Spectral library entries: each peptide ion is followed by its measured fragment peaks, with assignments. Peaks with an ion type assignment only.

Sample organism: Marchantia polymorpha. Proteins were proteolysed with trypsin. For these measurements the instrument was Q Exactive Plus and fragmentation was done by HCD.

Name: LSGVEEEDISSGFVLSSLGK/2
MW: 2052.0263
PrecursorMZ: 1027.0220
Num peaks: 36
129.102 24 y(1)-H2O
147.112 7 y(1)
157.097 9 int. GV
201.123 14 b(2)
204.134 31 y(2)
240.133 26 b(3)-H2O
244.128 12 int. SGV
258.144 28 b(3)
259.091 11 int. EE
286.139 7 int. GVE
317.217 16 y(3)
329.217 52 a(4)
357.212 18 b(4)
373.171 17 int. SGVE
404.249 28 y(4)
458.260 10 a(5)
468.245 8 b(5)-H2O
486.252 14 b(5)
491.281 49 y(5)
503.157 8 int. EEED
604.364 43 y(6)
615.294 9 b(6)
703.433 18 y(7)
744.340 9 b(7)
841.350 7 b(8)-H2O
850.499 7 y(8)
859.365 31 b(8)
907.521 27 y(9)
972.449 10 b(9)
994.554 35 y(10)
1081.585 100 y(11)
1194.667 26 y(12)
1309.696 38 y(13)
1438.739 28 y(14)
1567.780 25 y(15)
1696.825 25 y(16)
Confidence in the match: 0.99

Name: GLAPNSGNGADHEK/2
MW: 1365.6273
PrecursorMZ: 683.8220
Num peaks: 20
129.102 14 y(1)-H2O
143.117 18 a(2)
147.113 13 y(1)
171.112 48 b(2)
212.103 17 int. PN
242.149 15 b(3)
276.154 5 y(2)
299.133 7 int. PNS
413.211 10 y(3)
514.724 8 y(10) 2+
554.243 15 y(11)-H2O 2+
554.738 18 y(11)-NH3 2+
563.248 100 y(11) 2+
589.760 7 y(12)-H2O 2+
598.769 24 y(12) 2+
656.298 7 y(6)
827.348 7 y(8)
914.391 16 y(9)
1028.421 6 y(10)
1125.489 29 y(11)
Confidence in the match: 0.99

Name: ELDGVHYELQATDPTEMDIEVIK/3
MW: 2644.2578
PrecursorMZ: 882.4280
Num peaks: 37
101.071 23 imm. Q
147.113 19 y(1)
171.112 12 int. PT-CO
199.107 17 int. PT
215.139 27 a(2)
242.149 12 int. LQ
243.133 11 b(2)
260.196 18 y(2)
359.265 11 y(3)
488.307 14 y(4)
574.217 16 int. PTEMD
578.797 12 y(10)-H2O 2+
587.804 100 y(10) 2+
592.782 16 b(10) 2+
601.391 15 y(5)
628.300 11 b(11) 2+
651.309 14 b(6)
716.419 17 y(6)
814.372 16 b(7)
847.458 31 y(7)
915.413 18 a(8)
925.402 36 b(8)-H2O
943.416 29 b(8)
976.500 30 y(8)
1028.496 11 a(9)
1038.485 21 b(9)-H2O
1056.498 38 b(9)
1077.548 28 y(9)
1156.587 13 y(10)-H2O
1166.545 13 b(10)-H2O
1174.600 98 y(10)
1184.556 28 b(10)
1255.594 17 b(11)
1289.628 24 y(11)
1390.673 13 y(12)
1453.656 12 b(13)-H2O
1471.668 28 b(13)
Confidence in the match: 0.99

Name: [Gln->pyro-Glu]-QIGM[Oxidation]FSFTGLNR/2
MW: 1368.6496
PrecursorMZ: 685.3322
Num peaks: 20
120.081 26 imm. F
175.118 24 y(1)
205.063 17 int. GM[Oxidation]
225.123 8 b(2)
228.133 11 int. LN
282.144 15 b(3)
289.160 23 y(2)
429.179 92 b(4)
459.265 32 y(4)
548.254 13 a(5)
560.313 52 y(5)
576.246 8 b(5)
599.278 10 b(6)-CH4SO
645.271 9 b(6)-H2O
653.330 42 precursor-CH4SO 2+
707.380 56 y(6)
776.395 8 y(7)-H2O
794.412 100 y(7)
923.466 8 y(8)-H2O
941.480 83 y(8)
Confidence in the match: 0.99